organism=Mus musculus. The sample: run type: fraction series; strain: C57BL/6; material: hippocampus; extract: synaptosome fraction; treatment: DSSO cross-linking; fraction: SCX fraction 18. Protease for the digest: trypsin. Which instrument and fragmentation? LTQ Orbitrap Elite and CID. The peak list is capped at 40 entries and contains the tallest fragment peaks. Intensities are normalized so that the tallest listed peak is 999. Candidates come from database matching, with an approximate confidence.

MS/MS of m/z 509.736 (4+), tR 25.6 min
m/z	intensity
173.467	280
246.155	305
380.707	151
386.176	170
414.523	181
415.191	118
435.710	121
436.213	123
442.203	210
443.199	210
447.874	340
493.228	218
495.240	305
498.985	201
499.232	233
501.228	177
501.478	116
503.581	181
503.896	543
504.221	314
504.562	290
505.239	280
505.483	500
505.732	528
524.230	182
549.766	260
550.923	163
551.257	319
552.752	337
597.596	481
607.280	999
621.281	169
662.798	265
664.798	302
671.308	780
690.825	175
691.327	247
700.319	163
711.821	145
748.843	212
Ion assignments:
505.732  precursor-NH3++++ isotope
505.483  precursor-NH3++++
597.596  b18+++
551.257  y17+++ isotope
246.155  y2
495.240  y10++
664.798  y13++
505.239  precursor-H2O++++
748.843  y15++
443.199  b4
442.203  y18++++
524.230  b10++
414.523  y12+++
386.176  b3
621.281  y12++
550.923  y17+++
700.319  y14++
380.707  y7++
Putative peptide: (+43.01)-RADGPPASHDGGDRSAAEAR
Estimated probability: 0.65
Other candidates: -
Precursor neutral mass: 2034.915 Da